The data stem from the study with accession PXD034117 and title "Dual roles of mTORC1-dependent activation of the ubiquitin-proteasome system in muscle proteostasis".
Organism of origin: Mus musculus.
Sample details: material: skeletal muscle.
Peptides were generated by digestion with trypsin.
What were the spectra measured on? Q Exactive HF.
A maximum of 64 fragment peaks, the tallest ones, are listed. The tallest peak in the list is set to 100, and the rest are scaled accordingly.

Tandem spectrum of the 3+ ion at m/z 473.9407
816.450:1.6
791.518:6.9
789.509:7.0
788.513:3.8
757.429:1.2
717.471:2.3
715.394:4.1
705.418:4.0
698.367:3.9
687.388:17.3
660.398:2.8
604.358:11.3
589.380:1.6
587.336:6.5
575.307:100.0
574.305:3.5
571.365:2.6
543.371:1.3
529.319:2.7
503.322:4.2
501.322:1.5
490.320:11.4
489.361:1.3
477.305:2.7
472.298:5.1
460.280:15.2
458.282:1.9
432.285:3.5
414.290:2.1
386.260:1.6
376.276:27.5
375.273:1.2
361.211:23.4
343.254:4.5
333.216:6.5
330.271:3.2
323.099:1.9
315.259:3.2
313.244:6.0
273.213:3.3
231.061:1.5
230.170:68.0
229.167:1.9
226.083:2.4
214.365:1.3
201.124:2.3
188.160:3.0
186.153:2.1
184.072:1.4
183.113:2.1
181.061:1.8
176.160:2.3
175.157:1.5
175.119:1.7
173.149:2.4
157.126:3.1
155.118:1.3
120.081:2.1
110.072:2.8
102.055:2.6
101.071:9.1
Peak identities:
ion	m/z
imm(Q)	101.071
cleaved tag	230.170
a1	333.216
b1	361.211
y1	376.276
a2	432.285
b2	460.280
y2	490.320
b3	575.307
y3-NH3	587.336
y3	604.358
y4-NH3	715.394
b5	816.450
Assignment: [TMT6plex]-MVDLQNNK[TMT6plex]
How sure: high
Modifications: a TMT 6/10/11-plex tag on the N-terminus and a TMT 6/10/11-plex tag on K8
Calculated mass: 1418.7957 Da
Matched intensity: 67%
Bonds covered: 6 of 7
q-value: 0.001
Protein's organism: Mus musculus
Precursor neutral mass: 1418.800 Da